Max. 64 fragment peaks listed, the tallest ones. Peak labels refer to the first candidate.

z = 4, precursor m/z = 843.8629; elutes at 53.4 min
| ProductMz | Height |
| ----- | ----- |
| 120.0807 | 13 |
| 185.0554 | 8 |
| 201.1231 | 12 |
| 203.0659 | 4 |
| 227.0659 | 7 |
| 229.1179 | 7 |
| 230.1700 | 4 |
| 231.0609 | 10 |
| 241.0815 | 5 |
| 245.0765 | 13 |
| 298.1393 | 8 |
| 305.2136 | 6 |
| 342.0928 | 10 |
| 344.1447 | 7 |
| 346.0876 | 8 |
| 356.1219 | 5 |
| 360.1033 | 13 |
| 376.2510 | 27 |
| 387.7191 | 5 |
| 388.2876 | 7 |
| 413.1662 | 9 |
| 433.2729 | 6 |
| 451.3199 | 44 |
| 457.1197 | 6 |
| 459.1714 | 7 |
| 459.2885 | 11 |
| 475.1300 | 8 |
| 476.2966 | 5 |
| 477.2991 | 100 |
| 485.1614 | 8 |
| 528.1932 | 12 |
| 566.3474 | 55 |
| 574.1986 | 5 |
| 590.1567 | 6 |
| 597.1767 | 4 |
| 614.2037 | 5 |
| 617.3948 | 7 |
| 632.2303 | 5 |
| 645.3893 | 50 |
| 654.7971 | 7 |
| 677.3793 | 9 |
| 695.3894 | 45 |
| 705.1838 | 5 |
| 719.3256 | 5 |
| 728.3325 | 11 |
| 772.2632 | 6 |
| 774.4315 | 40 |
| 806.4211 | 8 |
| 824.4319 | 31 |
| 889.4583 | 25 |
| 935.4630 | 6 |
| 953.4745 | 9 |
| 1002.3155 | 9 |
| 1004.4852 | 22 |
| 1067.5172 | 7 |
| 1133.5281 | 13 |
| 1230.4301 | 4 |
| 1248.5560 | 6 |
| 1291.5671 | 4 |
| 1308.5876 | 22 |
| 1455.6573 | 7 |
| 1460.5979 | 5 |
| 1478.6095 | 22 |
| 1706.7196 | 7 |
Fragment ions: 451.3199: y1, 566.3474: y2, 695.3894: y3, 824.4319: y4, 953.4745: y5, 1067.5172: y6, 376.2510: b1, 477.2991: b2, 645.3893: b4, 774.4315: b5, 889.4583: b6, 1004.4852: b7, 1133.5281: b8, 1248.5560: b9, 1478.6095: b11, 1706.7196: b13, 677.3793: y3-H2O, 806.4211: y4-H2O, 935.4630: y5-H2O, 1308.5876: y9-H3PO4, 654.7971: y9-H3PO4++, 1455.6573: y10-H3PO4, 728.3325: y10-H3PO4++, 459.2885: b2-H2O, 1460.5979: b11-H2O, 617.3948: a4, 201.1231: int DI-CO, 203.0659: int DD-CO, 227.0659: int ED-H2O, 229.1179: int DI, 231.0609: int DD, 245.0765: int ED, 298.1393: int PAE, 342.0928: int EDD-H2O, 344.1447: int DDI, 346.0876: int DDD, 360.1033: int EDD, 413.1662: int PAED, 459.1714: int DDDI, 475.1300: int DDED, 528.1932: int PAEDD, 120.0807: immonium F, 305.2136: whole tag
Leading candidate: (+304.21)-ATPAEDDEDDDIDLFGS(+79.97)DNEEEDK(+304.21) [99%]
Modified residues: a TMTpro tag on the N-terminus, phosphorylation on S17 and a TMTpro tag on K24; Formula: C124[13C]14H209N28[15N]4O63P; Precursor mass error: +0.1 ppm; Matched intensity: 86%; Cleavages seen: 16 of 23; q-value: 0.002; Protein: Elongation factor 1-delta (EEF1D, P29692); Location: 146-169; Termini: one end was not made by the enzyme

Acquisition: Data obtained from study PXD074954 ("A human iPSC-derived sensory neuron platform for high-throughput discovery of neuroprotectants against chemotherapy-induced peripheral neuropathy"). The sample was taken from Homo sapiens. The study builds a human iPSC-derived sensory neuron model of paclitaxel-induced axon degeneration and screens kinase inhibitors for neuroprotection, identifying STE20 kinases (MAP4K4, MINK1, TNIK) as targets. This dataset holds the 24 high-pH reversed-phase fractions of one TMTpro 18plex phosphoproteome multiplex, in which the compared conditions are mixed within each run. Experimental condition: run type: fraction series; extract: Fe-NTA phosphopeptide enrichment; fraction: 17. Digestion: trypsin. The measurements used Orbitrap Ascend as the mass spectrometer and HCD for fragmentation.